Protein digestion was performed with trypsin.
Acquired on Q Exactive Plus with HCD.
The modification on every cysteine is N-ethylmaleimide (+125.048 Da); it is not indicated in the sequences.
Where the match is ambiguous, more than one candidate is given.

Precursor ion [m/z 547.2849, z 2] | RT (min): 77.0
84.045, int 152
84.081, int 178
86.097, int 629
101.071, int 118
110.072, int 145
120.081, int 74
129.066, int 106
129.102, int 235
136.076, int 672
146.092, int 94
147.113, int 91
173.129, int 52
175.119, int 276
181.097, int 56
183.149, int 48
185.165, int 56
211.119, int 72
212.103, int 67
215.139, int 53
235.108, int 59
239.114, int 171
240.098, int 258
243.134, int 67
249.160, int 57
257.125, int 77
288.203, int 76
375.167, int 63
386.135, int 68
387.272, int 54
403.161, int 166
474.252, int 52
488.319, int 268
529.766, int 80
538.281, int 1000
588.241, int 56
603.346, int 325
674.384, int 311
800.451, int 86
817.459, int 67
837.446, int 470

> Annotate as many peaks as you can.
175.12	y1
288.20	y2
387.27	y3
488.32	y4
603.35	y5
674.38	y6
837.45	y7
257.13	b2
474.25	y8-18^2+
239.11	b2-18
240.10	b2-17
403.16	b3-17
588.24	b5-18
101.07	a1
538.28	precursor-18^2+
235.11	YA internal
84.05	imm Q-17
86.10	imm L/I
136.08	imm Y

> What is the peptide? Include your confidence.
QQYADTVLR, firm